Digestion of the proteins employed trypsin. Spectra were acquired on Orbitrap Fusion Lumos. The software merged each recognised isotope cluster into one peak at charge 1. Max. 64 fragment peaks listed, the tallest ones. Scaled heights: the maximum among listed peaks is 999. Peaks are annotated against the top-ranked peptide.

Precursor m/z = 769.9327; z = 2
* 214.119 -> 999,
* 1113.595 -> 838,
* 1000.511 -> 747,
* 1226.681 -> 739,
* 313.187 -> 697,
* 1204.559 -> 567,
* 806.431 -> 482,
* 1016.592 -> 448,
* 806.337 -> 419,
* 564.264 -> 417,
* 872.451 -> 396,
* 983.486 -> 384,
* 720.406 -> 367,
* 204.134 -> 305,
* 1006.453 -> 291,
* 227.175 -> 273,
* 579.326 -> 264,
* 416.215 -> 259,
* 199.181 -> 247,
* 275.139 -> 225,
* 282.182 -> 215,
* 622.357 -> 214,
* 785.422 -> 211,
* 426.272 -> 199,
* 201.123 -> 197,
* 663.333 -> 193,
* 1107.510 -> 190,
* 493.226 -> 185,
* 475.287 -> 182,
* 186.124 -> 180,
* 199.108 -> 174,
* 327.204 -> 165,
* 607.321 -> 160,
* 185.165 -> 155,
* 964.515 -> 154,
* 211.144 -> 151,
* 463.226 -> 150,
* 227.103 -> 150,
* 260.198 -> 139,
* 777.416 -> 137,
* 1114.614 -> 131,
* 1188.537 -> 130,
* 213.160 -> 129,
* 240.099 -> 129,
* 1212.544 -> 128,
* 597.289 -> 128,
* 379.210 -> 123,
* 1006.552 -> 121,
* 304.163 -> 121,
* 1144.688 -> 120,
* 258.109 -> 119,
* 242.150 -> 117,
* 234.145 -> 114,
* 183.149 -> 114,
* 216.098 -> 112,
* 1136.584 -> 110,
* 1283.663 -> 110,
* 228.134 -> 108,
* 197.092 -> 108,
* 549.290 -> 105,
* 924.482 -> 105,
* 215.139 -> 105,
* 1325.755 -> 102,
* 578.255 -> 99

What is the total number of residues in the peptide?
13 residues in total.

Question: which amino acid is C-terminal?
Lysine, written K.

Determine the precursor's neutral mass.
In daltons, 1537.851, from (m/z − 1.00728) × 2.

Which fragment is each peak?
{"b2": 214.12, "y9": 1113.60, "y8": 1000.51, "y10": 1226.68, "b3": 313.19, "y7": 872.45, "y8-17": 983.49, "y12^2": 720.41, "internal-LL": 227.18, "internal-LL-28": 199.18, "y5": 622.36, "y6": 785.42, "b4": 426.27, "y4": 475.29, "a2": 186.12, "internal-NVL": 327.20, "internal-VL-28": 185.17, "y2": 260.20, "internal-VL": 213.16, "internal-LQ": 242.15, "internal-QS": 216.10, "b2-17": 197.09, "y11": 1325.76}

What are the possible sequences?
1. VNVLLQSYFSQLK: almost certain, 99%

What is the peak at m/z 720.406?
Peak m/z 720.406 -> y12^2: the last 12 residues (NVLLQSYFSQLK), charge 2+.

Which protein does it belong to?
Pre-mRNA-splicing helicase BRR2 (BRR2, P32639), residues 1076 to 1088.